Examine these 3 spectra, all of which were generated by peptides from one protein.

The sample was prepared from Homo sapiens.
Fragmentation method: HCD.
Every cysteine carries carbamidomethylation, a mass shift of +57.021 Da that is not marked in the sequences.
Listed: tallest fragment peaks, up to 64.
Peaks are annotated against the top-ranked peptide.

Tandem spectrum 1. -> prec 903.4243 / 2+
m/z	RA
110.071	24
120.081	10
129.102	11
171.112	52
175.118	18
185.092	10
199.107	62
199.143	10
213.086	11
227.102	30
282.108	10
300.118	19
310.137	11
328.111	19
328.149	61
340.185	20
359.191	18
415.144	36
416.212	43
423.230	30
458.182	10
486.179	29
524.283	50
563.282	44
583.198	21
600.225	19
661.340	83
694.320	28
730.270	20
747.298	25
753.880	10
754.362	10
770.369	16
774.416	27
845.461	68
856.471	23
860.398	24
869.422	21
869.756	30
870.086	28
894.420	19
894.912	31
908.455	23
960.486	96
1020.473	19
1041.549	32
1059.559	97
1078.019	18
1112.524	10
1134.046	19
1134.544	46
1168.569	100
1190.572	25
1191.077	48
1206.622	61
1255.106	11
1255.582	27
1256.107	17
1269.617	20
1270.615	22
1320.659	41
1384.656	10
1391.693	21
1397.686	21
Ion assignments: {"y1 +R": 175.118, "y3 +FT": 423.230, "y4 +T": 524.283, "y5 +H": 661.340, "y6 +I": 774.416, "y7 +A": 845.461, "y8 +D": 960.486, "y9 +V": 1059.559, "y10 +F": 1206.622, "y11 +N": 1320.659, "y12 +A": 1391.693, "y13++ +D": 753.880, "b2 +SP": 185.092, "b3 +D": 300.118, "b4 +D": 415.144, "b5 +A": 486.179, "b6 +N": 600.225, "b7 +F": 747.298, "y9-H2O": 1041.549, "b3-H2O": 282.108, "b6-NH3": 583.198, "b7-NH3": 730.270, "prec-H2O++": 894.420, "prec-NH3++": 894.912, "internal PD": 213.086, "internal PDD": 328.111, "imm. H": 110.071, "imm. F": 120.081}
Shortlist:
* SPDDANFVDAIHTFTR - 99%

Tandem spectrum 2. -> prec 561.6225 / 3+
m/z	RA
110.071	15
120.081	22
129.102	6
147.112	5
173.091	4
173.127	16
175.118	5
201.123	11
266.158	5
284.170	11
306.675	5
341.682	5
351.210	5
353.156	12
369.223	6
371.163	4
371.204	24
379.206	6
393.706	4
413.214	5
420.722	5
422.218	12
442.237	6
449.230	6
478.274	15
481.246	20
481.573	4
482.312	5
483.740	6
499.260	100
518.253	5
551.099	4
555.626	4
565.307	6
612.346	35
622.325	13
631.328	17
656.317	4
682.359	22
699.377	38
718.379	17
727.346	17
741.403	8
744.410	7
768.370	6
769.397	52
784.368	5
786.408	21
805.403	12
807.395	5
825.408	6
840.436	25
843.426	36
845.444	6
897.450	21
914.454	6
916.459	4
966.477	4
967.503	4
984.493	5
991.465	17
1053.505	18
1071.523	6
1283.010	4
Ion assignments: {"y1 +K": 147.112, "y2 +H": 284.170, "y4 +GT": 442.237, "y5 +G": 499.260, "y6 +I": 612.346, "y6++": 306.675, "y7 +S": 699.377, "y8 +S": 786.408, "y8++": 393.706, "y9 +G": 843.426, "y9++": 422.218, "y10 +A": 914.454, "b4": 379.206, "b5 +V": 478.274, "b6 +S": 565.307, "b7 +G": 622.325, "b8 +F": 769.397, "b9 +A": 840.436, "b9++": 420.722, "b10 +G": 897.450, "b10++": 449.230, "b11 +S": 984.493, "b12 +S": 1071.523, "y1-H2O": 129.102, "y2-H2O": 266.158, "y5-H2O": 481.246, "y7-NH3": 682.359, "y7-NH3++": 341.682, "y9-H2O": 825.408, "y9-H2O++": 413.214, "b11-H2O": 966.477, "b11-H2O++": 483.740, "b12-H2O": 1053.505, "a4": 351.210, "a8": 741.403, "prec-H2O+++": 555.626, "internal SI-CO": 173.127, "internal SI": 201.123, "internal GGTH": 353.156, "imm. H": 110.071, "imm. F": 120.081}
Shortlist:
* LGAHVSGFAGSSIGGTHK - 99%

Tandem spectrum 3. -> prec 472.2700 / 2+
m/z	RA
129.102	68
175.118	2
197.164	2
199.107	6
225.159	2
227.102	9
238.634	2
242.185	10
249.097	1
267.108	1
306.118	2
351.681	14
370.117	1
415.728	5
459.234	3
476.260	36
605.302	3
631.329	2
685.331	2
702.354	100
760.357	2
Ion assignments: {"y1 +R": 175.118, "y4 +PFG": 476.260, "y4++": 238.634, "y5 +E": 605.302, "y6 +P": 702.354, "y6++": 351.681, "y7++ +K": 415.728, "b2 +LK": 242.185, "y4-NH3": 459.234, "y6-NH3": 685.331, "b2-NH3": 225.159, "internal PE-CO": 199.107, "internal PE": 227.102}
Shortlist:
* LKPEPFGR - 99%

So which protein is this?
Hepatic triacylglycerol lipase (LIPC, P11150).

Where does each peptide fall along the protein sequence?
LKPEPFGR (27-34), LGAHVSGFAGSSIGGTHK (169-186), SPDDANFVDAIHTFTR (210-225).

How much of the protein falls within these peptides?
The peptides cover 42 of the 499 residues, i.e. 8%.